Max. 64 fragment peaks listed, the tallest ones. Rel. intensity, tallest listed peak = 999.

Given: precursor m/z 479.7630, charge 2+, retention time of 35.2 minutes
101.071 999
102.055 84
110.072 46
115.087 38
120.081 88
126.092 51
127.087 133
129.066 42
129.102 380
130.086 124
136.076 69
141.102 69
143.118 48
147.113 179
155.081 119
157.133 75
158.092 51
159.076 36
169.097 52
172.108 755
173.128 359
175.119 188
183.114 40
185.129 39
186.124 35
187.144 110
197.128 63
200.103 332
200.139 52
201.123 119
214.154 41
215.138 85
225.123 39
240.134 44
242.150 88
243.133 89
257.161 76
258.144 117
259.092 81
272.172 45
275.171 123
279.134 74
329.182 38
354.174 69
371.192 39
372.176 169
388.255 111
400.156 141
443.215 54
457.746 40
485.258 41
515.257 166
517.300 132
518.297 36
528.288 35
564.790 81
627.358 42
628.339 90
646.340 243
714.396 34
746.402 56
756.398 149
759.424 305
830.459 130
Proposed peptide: QAELIAEGK, 55%; alternatively QAELIEAGK, 25%; alternatively QALEIAEGK, 15%
Measured neutral mass: 957.511 Da
Fragment assignments (best match): a1 (101.07); imm E (102.06); y1-H2O (129.10); y1-NH3 (130.09); y1 (147.11); a2 (172.11); y2-H2O (186.12); b2 (200.10); int IAEG (371.19); y5 (517.30); y7 (759.42); y8 (830.46)

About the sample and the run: The sample is from Chlorella vulgaris. Conditions of this sample: material: whole cells; treatment: spark discharge; extract: pellet; time: directly processed. Protein cleavage by trypsin. The fragmentation method was HCD, and the measurements were made on Q Exactive.